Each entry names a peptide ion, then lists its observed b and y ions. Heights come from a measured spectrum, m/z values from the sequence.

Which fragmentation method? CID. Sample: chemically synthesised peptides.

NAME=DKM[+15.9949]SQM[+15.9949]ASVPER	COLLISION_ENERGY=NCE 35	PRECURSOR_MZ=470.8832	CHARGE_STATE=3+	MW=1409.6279
175.119:2% "y1" / 201.111:9% "y3^2+" / 244.129:2% "b2" / 250.645:2% "y4^2+" /
294.161:1% "y5^2+" / 304.162:2% "y2" / 329.680:1% "y6^2+" / 377.149:12% "b6^2+" /
401.214:100% "y3" / 403.197:15% "y7^2+" / 412.667:16% "b7^2+" / 456.184:31% "b8^2+" /
500.283:18% "y4" / 505.718:19% "b9^2+" / 510.743:2% "y9^2+" / 584.260:4% "y10^2+" /
587.315:23% "y5" / 606.255:5% "b5" / 658.352:9% "y6" / 753.291:1% "b6" /
824.328:2% "b7" / 911.360:4% "b8" / 1010.428:4% "b9"

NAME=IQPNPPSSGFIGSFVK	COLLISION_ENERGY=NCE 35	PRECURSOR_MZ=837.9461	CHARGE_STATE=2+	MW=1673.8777
453.246:1% "b4" / 537.303:1% "y5" / 611.827:10% "y12^2+" / 717.375:100% "y14^2+" /
781.404:4% "y15^2+" / 821.415:2% "b8" / 1125.594:1% "y11" / 1222.647:12% "y12" /
1433.742:11% "y14"

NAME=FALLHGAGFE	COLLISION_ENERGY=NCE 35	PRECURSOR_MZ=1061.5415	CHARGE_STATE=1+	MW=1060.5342
445.281:1% "b4" / 480.209:4% "y5" / 582.340:48% "b5" / 617.268:54% "y6" /
639.361:23% "b6" / 710.398:48% "b7" / 730.352:11% "y7" / 767.420:29% "b8" /
843.436:16% "y8" / 914.473:100% "y9"

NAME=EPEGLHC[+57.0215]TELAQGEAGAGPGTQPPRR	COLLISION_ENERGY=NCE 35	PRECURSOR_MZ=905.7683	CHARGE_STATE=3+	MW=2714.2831
263.166:1% "y4^2+" / 454.757:2% "y8^2+" / 483.267:5% "y9^2+" / 518.786:2% "y10^2+" /
525.326:4% "y4" / 526.251:2% "b5" / 547.297:4% "y11^2+" / 582.815:30% "y12^2+" /
583.761:2% "b10^2+" / 647.337:4% "y13^2+" / 663.310:2% "b6" / 675.847:10% "y14^2+" /
739.877:8% "y15^2+" / 754.432:2% "y6" / 775.395:17% "y16^2+" / 776.341:4% "b14^2+" /
811.453:2% "y7" / 823.340:4% "b7" / 831.937:19% "y17^2+" / 840.370:3% "b16^2+" /
875.889:5% "b17^2+" / 896.458:25% "y18^2+" / 946.982:42% "y19^2+" / 981.437:1% "b20^2+" /
1026.998:85% "y20^2+" / 1031.960:2% "b21^2+" / 1036.565:6% "y10" / 1093.586:2% "y11" /
1095.527:100% "y21^2+" / 1095.990:22% "b22^2+" / 1152.069:5% "y22^2+" / 1164.623:1% "y12" /
1180.580:19% "y23^2+" / 1237.552:2% "b11" / 1245.101:5% "y24^2+"

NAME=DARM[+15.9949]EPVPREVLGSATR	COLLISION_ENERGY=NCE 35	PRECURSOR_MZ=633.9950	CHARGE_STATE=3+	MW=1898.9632
534.766:13% "b9^2+" / 543.307:13% "y10^2+" / 604.341:13% "y6" / 619.250:40% "b5" /
641.367:100% "y12^2+" / 705.889:7% "y13^2+" / 779.406:7% "y14^2+" / 812.909:7% "b15^2+" /
815.372:7% "b7" / 832.452:7% "y8" / 863.433:7% "b16^2+"

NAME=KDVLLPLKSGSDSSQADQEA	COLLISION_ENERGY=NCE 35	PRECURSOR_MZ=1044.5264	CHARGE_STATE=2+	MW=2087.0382
343.198:2% "b3" / 347.156:2% "y3" / 456.282:6% "b4" / 462.183:1% "y4" /
533.220:2% "y5" / 569.366:47% "b5" / 661.279:2% "y6" / 666.419:2% "b6" /
711.821:2% "y14^2+" / 714.391:1% "b14^2+" / 748.311:3% "y7" / 760.347:4% "y15^2+" /
778.420:3% "b15^2+" / 779.503:12% "b7" / 813.938:6% "b16^2+" / 816.889:2% "y16^2+" /
835.343:11% "y8" / 871.452:38% "b17^2+" / 873.431:2% "y17^2+" / 907.598:14% "b8" /
922.965:3% "y18^2+" / 935.481:24% "b18^2+" / 950.370:2% "y9" / 980.479:4% "y19^2+" /
994.630:5% "b9" / 1000.003:55% "b19^2+" / 1051.651:1% "b10" / 1094.423:4% "y11" /
1138.683:5% "b11" / 1181.455:11% "y12" / 1253.710:33% "b12" / 1309.550:12% "y13" /
1340.742:6% "b13" / 1422.634:3% "y14" / 1427.774:6% "b14" / 1519.687:100% "y15" /
1555.833:11% "b15" / 1626.870:7% "b16" / 1632.771:13% "y16" / 1741.897:17% "b17" /
1745.855:4% "y17" / 1844.924:4% "y18" / 1959.951:1% "y19"

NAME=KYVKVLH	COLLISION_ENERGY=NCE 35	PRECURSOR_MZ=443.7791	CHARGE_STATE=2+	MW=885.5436
156.077:29% "y1" / 248.666:2% "y4^2+" / 269.161:8% "y2" / 292.166:7% "b2" /
366.244:9% "b6^2+" / 368.229:9% "y3" / 379.732:26% "y6^2+" / 391.234:7% "b3" /
496.324:17% "y4" / 519.329:4% "b4" / 595.393:47% "y5" / 618.397:6% "b5" /
731.481:30% "b6" / 758.456:100% "y6"

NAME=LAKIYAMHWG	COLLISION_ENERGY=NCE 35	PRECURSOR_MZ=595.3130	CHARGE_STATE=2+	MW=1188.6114
185.128:1% "b2" / 262.119:13% "y2" / 295.189:2% "b5^2+" / 313.223:12% "b3" /
399.178:21% "y3" / 426.307:53% "b4" / 464.757:17% "b8^2+" / 503.252:58% "y8^2+" /
530.218:18% "y4" / 538.771:17% "y9^2+" / 557.797:42% "b9^2+" / 589.371:4% "b5" /
601.255:11% "y5" / 660.408:11% "b6" / 764.318:100% "y6" / 791.448:21% "b7" /
877.403:60% "y7" / 928.507:40% "b8" / 1005.497:8% "y8" / 1076.535:1% "y9"

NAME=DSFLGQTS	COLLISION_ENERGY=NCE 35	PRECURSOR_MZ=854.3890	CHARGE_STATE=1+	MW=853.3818
335.156:3% "y3" / 350.135:7% "b3" / 392.178:5% "y4" / 463.219:17% "b4" /
505.262:20% "y5" / 520.240:6% "b5" / 648.299:66% "b6" / 652.330:16% "y6" /
739.362:2% "y7" / 749.346:100% "b7"

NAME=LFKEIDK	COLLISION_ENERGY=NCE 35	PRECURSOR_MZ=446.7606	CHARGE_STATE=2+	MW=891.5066
147.113:12% "y1" / 261.160:20% "b2" / 262.140:8% "y2" / 316.194:11% "b5^2+" /
373.708:3% "b6^2+" / 375.224:11% "y3" / 389.255:7% "b3" / 390.219:23% "y6^2+" /
504.266:25% "y4" / 518.297:12% "b4" / 631.381:10% "b5" / 632.361:100% "y5" /
746.408:28% "b6" / 779.430:21% "y6"

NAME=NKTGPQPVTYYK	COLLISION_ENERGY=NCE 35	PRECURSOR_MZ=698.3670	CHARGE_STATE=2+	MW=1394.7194
243.145:20% "b2" / 310.176:8% "y2" / 344.193:15% "b3" / 401.214:7% "b4" /
473.239:9% "y3" / 498.267:2% "b5" / 526.774:1% "y9^2+" / 574.287:21% "y4" /
577.298:3% "y10^2+" / 625.314:2% "b11^2+" / 626.326:14% "b6" / 641.346:22% "y11^2+" /
673.356:2% "y5" / 770.408:37% "y6" / 822.447:10% "b8" / 923.495:6% "b9" /
995.520:29% "y8" / 1052.541:91% "y9" / 1086.558:11% "b10" / 1153.589:100% "y10" /
1249.621:10% "b11"

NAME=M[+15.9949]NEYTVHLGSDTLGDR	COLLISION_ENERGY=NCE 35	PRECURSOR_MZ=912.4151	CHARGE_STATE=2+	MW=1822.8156
347.167:3% "y3" / 391.128:10% "b3" / 535.765:5% "y10^2+" / 554.192:5% "b4" /
561.299:41% "y5" / 655.239:5% "b5" / 676.326:8% "y6" / 717.355:8% "y13^2+" /
754.308:5% "b6" / 763.358:10% "y7" / 781.876:10% "y14^2+" / 820.380:85% "y8" /
838.897:3% "y15^2+" / 891.367:23% "b7" / 933.464:46% "y9" / 1004.451:31% "b8" /
1061.472:5% "b9" / 1070.522:100% "y10" / 1169.591:23% "y11" / 1263.531:21% "b11" /
1270.639:21% "y12" / 1433.702:13% "y13" / 1477.663:3% "b13" / 1649.711:8% "b15"

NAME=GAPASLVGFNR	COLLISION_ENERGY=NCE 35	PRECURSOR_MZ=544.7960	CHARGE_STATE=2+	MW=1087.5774
175.119:6% "y1" / 226.119:2% "b3" / 289.162:8% "y2" / 297.156:3% "b4" /
353.206:2% "y6^2+" / 384.188:6% "b5" / 396.722:1% "y7^2+" / 432.240:7% "y8^2+" /
436.230:19% "y3" / 480.767:100% "y9^2+" / 493.252:67% "y4" / 497.272:18% "b6" /
516.285:8% "y10^2+" / 592.320:40% "y5" / 596.340:24% "b7" / 653.362:9% "b8" /
705.404:18% "y6" / 792.436:9% "y7" / 800.430:5% "b9" / 863.473:3% "y8" /
914.473:4% "b10" / 960.526:3% "y9"